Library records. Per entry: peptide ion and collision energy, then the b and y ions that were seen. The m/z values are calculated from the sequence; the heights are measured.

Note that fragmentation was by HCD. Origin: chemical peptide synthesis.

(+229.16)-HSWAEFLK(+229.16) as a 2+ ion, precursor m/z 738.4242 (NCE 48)
367.229|100 (b1)
376.276|89 (y1)
454.261|69 (b2)
489.360|34 (y2)
636.428|22 (y3)
640.340|25 (b3)
711.378|26 (b4)
765.471|9 (y4)
836.508|9 (y5)
840.420|17 (b5)
987.489|4 (b6)

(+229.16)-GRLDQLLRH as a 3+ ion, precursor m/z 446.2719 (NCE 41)
156.077|85 (y1)
222.150|24 (b2(2+))
278.692|3 (b3(2+))
287.192|9 (b1)
312.178|4 (y2)
336.206|100 (b4(2+))
400.235|41 (b5(2+))
425.262|11 (y3)
443.293|17 (b2)
456.777|18 (b6(2+))
513.319|16 (b7(2+))
538.346|7 (y4)
556.377|5 (b3)
666.405|12 (y5)
671.404|17 (b4)
781.432|5 (y6)
799.462|9 (b5)
894.516|3 (y7)
912.546|6 (b6)

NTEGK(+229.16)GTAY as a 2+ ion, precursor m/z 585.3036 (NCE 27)
182.081|17 (y1)
216.098|45 (b2)
253.118|19 (y2)
345.140|10 (b3)
459.248|18 (b7(2+))
477.758|49 (y7(2+))
494.767|33 (b8(2+))
528.282|21 (y8(2+))
759.420|25 (b5)
768.445|14 (y5)
816.441|11 (b6)
825.467|100 (y6)
917.489|25 (b7)
954.509|82 (y7)